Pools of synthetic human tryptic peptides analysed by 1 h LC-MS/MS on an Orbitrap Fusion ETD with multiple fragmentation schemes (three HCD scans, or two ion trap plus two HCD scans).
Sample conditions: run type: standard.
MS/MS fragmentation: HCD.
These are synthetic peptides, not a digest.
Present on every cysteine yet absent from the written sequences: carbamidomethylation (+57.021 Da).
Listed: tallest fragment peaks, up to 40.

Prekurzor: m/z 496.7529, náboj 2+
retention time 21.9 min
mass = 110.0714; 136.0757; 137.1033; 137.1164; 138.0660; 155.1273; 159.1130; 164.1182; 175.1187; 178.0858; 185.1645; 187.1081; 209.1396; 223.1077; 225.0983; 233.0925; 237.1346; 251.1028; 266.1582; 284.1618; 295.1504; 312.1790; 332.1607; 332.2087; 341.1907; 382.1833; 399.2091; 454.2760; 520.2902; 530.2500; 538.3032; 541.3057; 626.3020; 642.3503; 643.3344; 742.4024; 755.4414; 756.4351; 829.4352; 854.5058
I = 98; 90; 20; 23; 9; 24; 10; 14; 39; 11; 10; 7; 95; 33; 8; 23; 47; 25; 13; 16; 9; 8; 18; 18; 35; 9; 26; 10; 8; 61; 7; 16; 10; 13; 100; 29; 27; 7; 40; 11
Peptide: YSVLMSHR 0.99
Monoisotopic mass: 991.4909 Da | Precursor mass error: +0.3 ppm | Explained intensity: 60%
Peak labels: 110.07 -> Imm-H, 136.08 -> Imm-Y, 159.11 -> int SV-CO, 175.12 -> y_1+, 187.11 -> int SV, 223.11 -> a_2+, 225.10 -> int SH, 233.09 -> b_2-H2O+, 251.10 -> b_2+, 295.15 -> y_2-NH3+, 312.18 -> y_2+, 332.16 -> b_3-H2O+, 382.18 -> y_3-NH3+, 399.21 -> y_3+, 530.25 -> y_4+, 626.30 -> y_5-NH3+, 643.33 -> y_5+, 742.40 -> y_6+, 829.44 -> y_7+